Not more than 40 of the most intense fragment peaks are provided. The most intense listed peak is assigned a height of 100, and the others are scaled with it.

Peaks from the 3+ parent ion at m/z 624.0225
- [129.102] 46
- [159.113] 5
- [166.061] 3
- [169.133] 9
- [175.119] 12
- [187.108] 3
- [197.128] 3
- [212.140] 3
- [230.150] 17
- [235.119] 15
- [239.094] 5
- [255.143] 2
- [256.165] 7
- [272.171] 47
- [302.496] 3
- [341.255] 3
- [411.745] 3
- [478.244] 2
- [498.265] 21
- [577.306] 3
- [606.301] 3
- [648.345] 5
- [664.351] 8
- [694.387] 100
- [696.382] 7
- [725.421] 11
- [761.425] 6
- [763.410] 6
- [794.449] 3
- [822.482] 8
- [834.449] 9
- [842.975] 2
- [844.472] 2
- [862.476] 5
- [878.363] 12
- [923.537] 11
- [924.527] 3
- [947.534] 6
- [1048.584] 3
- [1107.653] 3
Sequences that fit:
#1 VSPHSGVVALTKPVPEPR	99%
PTMs: none
Elemental formula: C84H140N24O24
Calculated mass: 1869.0472 Da
Bonds covered: 11 of 17
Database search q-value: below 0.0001
Source protein: Isoform C of Fibulin-1 (FBLN1, P23142-4)
Observed mass: 1869.046 Da
Stretches of unproven order: V1-S2, P3-H4, S5-V7, P13-V14, P15-E16
Explained peaks: {"175.119": "y1", "272.171": "y2", "498.265": "y4", "694.387": "y6", "822.482": "y7", "411.745": "y7^2", "923.537": "y8", "1107.653": "y10", "725.421": "y14^2", "187.108": "b2", "664.351": "b7", "763.410": "b8", "834.449": "b9", "947.534": "b10", "1048.584": "b11", "255.143": "y2-NH3", "159.113": "a2", "256.165": "a3", "169.133": "internal-PV-CO", "197.128": "internal-PV", "212.140": "internal-TK-H2O", "230.150": "internal-TK", "235.119": "internal-PH", "478.244": "internal-PHSGV", "577.306": "internal-PHSGVV"}

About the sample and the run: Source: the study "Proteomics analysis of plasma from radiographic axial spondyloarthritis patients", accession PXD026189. Organism(s): Homo sapiens. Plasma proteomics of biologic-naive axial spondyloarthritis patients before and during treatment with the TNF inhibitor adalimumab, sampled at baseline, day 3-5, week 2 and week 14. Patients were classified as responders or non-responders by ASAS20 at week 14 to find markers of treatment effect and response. Recorded for this sample: material: depleted plasma; treatment: adalimumab; clinical group: axial spondyloarthritis, non-responder. Enzyme used for proteolysis: trypsin. Instrument: Q Exactive HF.